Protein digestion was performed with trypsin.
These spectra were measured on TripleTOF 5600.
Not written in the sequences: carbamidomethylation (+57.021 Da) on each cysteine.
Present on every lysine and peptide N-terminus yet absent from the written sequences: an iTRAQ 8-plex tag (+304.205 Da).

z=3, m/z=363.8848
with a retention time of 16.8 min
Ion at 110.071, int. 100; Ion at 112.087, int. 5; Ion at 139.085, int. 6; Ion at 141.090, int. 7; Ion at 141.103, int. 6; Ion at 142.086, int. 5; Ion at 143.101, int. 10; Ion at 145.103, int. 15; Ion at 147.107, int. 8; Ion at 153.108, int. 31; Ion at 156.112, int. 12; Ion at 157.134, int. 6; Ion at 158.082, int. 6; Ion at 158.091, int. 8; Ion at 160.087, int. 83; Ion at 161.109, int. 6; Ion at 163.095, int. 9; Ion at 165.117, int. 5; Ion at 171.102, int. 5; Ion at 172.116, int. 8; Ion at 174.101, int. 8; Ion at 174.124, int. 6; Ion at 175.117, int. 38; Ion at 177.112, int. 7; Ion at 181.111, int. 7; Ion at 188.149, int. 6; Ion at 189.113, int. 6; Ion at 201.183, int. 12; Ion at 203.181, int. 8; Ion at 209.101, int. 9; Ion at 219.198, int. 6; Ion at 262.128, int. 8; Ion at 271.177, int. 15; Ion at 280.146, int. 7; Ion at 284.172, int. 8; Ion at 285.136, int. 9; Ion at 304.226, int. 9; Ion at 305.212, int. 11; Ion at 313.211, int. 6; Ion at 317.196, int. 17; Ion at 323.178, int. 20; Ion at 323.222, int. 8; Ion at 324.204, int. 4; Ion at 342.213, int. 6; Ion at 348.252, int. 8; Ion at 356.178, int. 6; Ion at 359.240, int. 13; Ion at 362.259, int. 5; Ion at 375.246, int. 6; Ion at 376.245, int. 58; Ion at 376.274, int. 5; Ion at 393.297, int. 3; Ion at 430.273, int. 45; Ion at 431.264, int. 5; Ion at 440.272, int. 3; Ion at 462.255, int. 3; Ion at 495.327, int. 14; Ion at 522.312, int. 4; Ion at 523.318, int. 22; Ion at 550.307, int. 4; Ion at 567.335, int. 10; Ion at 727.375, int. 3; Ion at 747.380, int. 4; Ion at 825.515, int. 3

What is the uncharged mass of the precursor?
1088.633 Da, found by subtracting 1.00728 from the m/z and multiplying the difference by 3.

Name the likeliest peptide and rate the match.
AFHAALR
Probability correct: 98%
Runners-up: n/a

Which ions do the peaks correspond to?
y1 (175.117); y3 (359.240); y4 (430.273); y5 (567.335); y5^2 (284.172); b1 (376.245); b2 (523.318); y1-NH3 (158.091); y2-NH3 (271.177); y3-NH3 (342.213); y5-NH3 (550.307); a1 (348.252); a2 (495.327); int(FH) (285.136); H immonium (110.071); R-NH3 immonium (112.087); tag ion (305.212)

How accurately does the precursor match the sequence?
The deviation from the calculated m/z of 363.8872 is -6.6 ppm.

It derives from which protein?
Actin-related protein 2/3 complex subunit 5-like protein (Arpc5l, Q9D898), residues 56 to 62.